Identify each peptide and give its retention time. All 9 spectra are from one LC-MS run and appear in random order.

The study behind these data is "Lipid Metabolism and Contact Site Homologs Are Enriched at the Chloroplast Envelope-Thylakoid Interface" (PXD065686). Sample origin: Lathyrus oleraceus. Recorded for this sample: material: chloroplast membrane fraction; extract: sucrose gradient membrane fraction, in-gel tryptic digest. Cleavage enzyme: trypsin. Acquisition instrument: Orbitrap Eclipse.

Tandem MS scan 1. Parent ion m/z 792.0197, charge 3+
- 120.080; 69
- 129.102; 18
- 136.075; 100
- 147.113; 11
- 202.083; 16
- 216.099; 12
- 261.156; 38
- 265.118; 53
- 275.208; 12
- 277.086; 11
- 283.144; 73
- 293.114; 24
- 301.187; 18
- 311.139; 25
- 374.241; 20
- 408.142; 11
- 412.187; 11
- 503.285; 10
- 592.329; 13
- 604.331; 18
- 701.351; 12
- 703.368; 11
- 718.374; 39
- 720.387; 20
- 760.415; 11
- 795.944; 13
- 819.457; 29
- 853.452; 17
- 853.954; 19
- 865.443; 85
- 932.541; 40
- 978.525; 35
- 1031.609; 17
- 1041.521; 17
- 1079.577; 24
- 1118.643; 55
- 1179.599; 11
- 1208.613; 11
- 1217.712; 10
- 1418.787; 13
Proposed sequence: FYTTDFDEM(ox)ETLFNTEINK
Conf.: 0.99
Marked peaks:
120.080,imm F
129.102,y1-H2O+
136.075,imm Y
147.113,y1+
216.099,int NT
261.156,y2+
265.118,int YT
277.086,int EM(ox)
283.144,a2+
311.139,b2+
374.241,y3+
412.187,b3+
503.285,y4+
604.331,y5+
701.351,y6-NH3+
718.374,y6+
865.443,y7+
978.525,y8+
1079.577,y9+
1208.613,y10+
Probable second peptide in the scan: YEDNFDATSNVSVLVQTTDKK [z=3] - y2+ 275.208, b2+ 293.114, b3+ 408.142, y5+ 592.329, y6+ 720.387, y7+ 819.457, y8+ 932.541, y9+ 1031.609, y10+ 1118.643, y11+ 1217.712, y13+ 1418.787
Recorded at 90.9 min

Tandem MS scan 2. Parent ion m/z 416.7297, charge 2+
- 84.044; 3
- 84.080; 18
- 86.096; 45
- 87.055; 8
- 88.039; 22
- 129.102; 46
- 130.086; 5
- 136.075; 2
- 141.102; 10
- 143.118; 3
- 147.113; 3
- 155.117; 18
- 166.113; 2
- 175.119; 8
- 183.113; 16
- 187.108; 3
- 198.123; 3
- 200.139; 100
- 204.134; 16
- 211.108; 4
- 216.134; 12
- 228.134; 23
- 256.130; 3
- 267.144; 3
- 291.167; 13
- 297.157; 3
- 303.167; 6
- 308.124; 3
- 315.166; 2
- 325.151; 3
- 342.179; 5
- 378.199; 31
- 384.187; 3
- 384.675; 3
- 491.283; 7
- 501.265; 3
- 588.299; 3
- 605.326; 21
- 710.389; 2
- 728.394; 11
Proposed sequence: NINISSKG
Conf.: 0.99
Marked peaks:
84.080,imm K-NH3
86.096,imm L/I
87.055,a1+
187.108,y2-NH3+
198.123,int SK-H2O
200.139,a2+
204.134,y2+
211.108,b2-NH3+
216.134,int SK
228.134,b2+
291.167,y3+
297.157,int NIS-H2O
303.167,y6++
315.166,int NIS
325.151,b3-NH3+
342.179,b3+
378.199,y4+
491.283,y5+
588.299,y6-NH3+
605.326,y6+
Recorded at 16.2 min

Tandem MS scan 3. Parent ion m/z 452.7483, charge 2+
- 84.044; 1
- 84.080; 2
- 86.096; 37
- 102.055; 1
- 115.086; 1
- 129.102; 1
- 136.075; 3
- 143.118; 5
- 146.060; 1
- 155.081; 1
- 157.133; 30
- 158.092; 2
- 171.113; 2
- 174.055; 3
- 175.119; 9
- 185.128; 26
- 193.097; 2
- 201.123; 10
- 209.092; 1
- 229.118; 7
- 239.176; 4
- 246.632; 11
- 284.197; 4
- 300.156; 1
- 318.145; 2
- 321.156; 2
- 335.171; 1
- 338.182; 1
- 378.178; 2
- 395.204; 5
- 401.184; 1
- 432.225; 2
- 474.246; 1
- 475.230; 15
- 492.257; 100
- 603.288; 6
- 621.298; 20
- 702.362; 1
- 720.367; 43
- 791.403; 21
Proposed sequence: LAVEPGYR
Conf.: 0.99
Marked peaks:
84.044,imm E-H2O
86.096,imm L/I
102.055,imm E
136.075,imm Y
143.118,int AV-CO
155.081,int PG
157.133,a2+
158.092,y1-NH3+
171.113,int AV
175.119,y1+
185.128,b2+
201.123,int VE-CO
229.118,int VE
246.632,y4++
284.197,b3+
300.156,int AVE
318.145,int PGY
321.156,y2-NH3+
338.182,y2+
378.178,y3-NH3+
395.204,y3+
474.246,y4-H2O+
475.230,y4-NH3+
492.257,y4+
603.288,y5-H2O+
621.298,y5+
702.362,y6-H2O+
720.367,y6+
791.403,y7+
Recorded at 28.9 min

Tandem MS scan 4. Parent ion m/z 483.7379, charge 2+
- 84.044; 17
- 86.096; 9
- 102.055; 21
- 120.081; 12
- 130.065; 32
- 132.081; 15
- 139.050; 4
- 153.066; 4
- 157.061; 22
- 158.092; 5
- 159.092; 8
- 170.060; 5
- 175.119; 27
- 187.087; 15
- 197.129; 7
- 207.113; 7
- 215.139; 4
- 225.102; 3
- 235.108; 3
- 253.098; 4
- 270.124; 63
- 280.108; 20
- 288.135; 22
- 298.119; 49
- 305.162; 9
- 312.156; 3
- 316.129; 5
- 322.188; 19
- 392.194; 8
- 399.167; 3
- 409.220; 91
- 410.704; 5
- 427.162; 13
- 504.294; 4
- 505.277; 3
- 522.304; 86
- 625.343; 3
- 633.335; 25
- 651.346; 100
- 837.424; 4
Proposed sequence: EWELSFR
Conf.: 0.99
Marked peaks:
84.044,imm E-H2O
86.096,imm L/I
102.055,a1+
120.081,imm F
158.092,y1-NH3+
159.092,imm W
175.119,y1+
207.113,int SF-CO
235.108,int SF
288.135,a2+
298.119,b2-H2O+
305.162,y2-NH3+
316.129,b2+
322.188,y2+
392.194,y3-NH3+
409.220,y3+
410.704,y6-NH3++
427.162,b3-H2O+
504.294,y4-H2O+
505.277,y4-NH3+
522.304,y4+
633.335,y5-H2O+
651.346,y5+
837.424,y6+
Recorded at 71.8 min

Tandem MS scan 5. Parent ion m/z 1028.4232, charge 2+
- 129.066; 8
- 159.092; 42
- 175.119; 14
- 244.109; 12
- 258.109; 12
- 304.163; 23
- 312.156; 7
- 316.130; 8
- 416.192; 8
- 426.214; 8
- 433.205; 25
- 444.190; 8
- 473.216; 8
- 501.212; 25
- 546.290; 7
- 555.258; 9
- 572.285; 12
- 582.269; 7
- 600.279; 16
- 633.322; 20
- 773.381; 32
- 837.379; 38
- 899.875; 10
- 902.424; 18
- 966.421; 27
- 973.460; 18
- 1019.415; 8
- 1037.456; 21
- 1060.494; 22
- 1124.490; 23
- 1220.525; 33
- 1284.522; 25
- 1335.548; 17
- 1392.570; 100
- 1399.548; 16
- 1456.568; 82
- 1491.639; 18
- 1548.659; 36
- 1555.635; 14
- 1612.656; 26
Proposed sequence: GAEWGVGDC(cam)SAEGM(ox)SIEER
Conf.: 0.99
Marked peaks:
129.066,b2+
159.092,imm W
175.119,y1+
244.109,int WG
258.109,b3+
304.163,y2+
316.130,int EW
416.192,a4+
433.205,y3+
444.190,b4+
473.216,a5+
501.212,b5+
546.290,y4+
572.285,a6+
582.269,b6-H2O+
600.279,b6+
633.322,y5+
773.381,y7-CH4SO+
837.379,y7+
899.875,y16++
902.424,y8-CH4SO+
966.421,y8+
973.460,y9-CH4SO+
1019.415,p-H2O++
1037.456,y9+
1060.494,y10-CH4SO+
1124.490,y10+
1220.525,y11-CH4SO+
1284.522,y11+
1335.548,y12-CH4SO+
1392.570,y13-CH4SO+
1399.548,y12+
1456.568,y13+
1491.639,y14-CH4SO+
1548.659,y15-CH4SO+
1555.635,y14+
1612.656,y15+
Recorded at 56.0 min

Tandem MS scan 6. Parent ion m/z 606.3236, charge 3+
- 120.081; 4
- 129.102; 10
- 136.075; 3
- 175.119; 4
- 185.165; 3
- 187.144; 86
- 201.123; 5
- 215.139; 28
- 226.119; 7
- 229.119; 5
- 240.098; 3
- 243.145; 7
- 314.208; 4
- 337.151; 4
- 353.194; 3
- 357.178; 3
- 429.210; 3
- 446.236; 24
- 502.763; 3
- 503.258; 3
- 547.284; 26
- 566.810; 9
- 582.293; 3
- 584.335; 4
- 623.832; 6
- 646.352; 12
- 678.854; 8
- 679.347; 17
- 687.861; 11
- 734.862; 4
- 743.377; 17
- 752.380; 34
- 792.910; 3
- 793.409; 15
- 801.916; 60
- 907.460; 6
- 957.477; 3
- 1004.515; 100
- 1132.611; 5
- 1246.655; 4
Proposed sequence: TLVEQNKPNFVTPSSR
Conf.: 0.99
Marked peaks:
120.081,imm F
175.119,y1+
187.144,a2+
201.123,int VT
215.139,b2+
229.119,int VE
243.145,int NK
314.208,b3+
357.178,int VEQ
429.210,y4-NH3+
446.236,y4+
502.763,y9++
547.284,y5+
566.810,y10++
623.832,y11++
646.352,y6+
678.854,y12-H2O++
679.347,y12-NH3++
687.861,y12++
743.377,y13-H2O++
752.380,y13++
792.910,y14-H2O++
801.916,y14++
907.460,y8+
1004.515,y9+
1132.611,y10+
1246.655,y11+
Recorded at 42.0 min

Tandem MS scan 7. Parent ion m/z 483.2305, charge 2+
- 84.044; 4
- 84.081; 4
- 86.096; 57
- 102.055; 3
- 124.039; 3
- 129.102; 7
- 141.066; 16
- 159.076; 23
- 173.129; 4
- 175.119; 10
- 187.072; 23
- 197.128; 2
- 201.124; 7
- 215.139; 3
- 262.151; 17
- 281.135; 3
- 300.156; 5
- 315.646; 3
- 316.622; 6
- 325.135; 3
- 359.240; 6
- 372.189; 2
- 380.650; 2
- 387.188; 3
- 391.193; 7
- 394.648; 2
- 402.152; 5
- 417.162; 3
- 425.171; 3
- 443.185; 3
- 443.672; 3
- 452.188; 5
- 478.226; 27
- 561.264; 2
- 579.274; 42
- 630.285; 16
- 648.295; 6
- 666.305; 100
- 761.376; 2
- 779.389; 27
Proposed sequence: GEISTSESR
Conf.: 0.99
Marked peaks:
84.044,imm E-H2O
86.096,imm L/I
102.055,imm E
159.076,a2+
173.129,int IS-CO
175.119,y1+
187.072,b2+
201.124,int IS
262.151,y2+
281.135,y5-H2O++
300.156,b3+
387.188,b4+
391.193,y3+
478.226,y4+
561.264,y5-H2O+
579.274,y5+
648.295,y6-H2O+
666.305,y6+
761.376,y7-H2O+
779.389,y7+
Recorded at 12.2 min

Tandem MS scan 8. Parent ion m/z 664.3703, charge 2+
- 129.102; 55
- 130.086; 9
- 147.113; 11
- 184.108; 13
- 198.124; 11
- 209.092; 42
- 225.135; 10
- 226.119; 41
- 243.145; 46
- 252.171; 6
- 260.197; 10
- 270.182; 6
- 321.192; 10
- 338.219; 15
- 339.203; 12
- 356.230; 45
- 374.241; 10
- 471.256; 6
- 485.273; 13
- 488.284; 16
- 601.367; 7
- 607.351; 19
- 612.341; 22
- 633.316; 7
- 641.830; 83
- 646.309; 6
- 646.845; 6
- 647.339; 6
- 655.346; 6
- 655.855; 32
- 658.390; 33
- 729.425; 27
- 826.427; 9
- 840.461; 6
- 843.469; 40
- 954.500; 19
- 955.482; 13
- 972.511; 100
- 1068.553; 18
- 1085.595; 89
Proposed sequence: NKIENAGLNNLK
Conf.: 0.99
Marked peaks:
129.102,y1-H2O+
130.086,y1-NH3+
147.113,y1+
225.135,b2-H2O+
226.119,b2-NH3+
243.145,b2+
260.197,y2+
338.219,b3-H2O+
339.203,b3-NH3+
356.230,b3+
374.241,y3+
471.256,y4-NH3+
485.273,b4+
488.284,y4+
601.367,y5+
607.351,y11++
655.855,p-NH3++
658.390,y6+
729.425,y7+
840.461,b8+
843.469,y8+
954.500,b9+
955.482,y9-NH3+
972.511,y9+
1068.553,b10+
1085.595,y10+
Recorded at 26.1 min

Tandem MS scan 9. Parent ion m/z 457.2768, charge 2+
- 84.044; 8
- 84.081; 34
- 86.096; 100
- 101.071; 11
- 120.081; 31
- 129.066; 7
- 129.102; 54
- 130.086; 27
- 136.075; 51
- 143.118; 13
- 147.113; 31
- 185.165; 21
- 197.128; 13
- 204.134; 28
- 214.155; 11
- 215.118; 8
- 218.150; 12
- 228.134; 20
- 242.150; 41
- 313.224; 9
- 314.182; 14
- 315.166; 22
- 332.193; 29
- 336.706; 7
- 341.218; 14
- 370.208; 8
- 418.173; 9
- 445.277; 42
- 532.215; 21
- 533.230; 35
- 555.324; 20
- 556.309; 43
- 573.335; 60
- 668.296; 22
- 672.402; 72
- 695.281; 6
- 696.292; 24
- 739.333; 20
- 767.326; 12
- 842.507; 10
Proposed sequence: AGLVQIQGK
Conf.: 0.99
Marked peaks:
84.044,imm Q-NH3
84.081,imm K-NH3
86.096,imm L/I
101.071,a2+
129.066,b2+
129.102,y1-H2O+
130.086,y1-NH3+
147.113,y1+
204.134,y2+
214.155,a3+
228.134,int VQ
242.150,b3+
313.224,a4+
314.182,y3-H2O+
315.166,y3-NH3+
332.193,y3+
336.706,y6++
341.218,b4+
370.208,int QIQ
445.277,y4+
556.309,y5-NH3+
573.335,y5+
672.402,y6+
842.507,y8+
Recorded at 29.7 min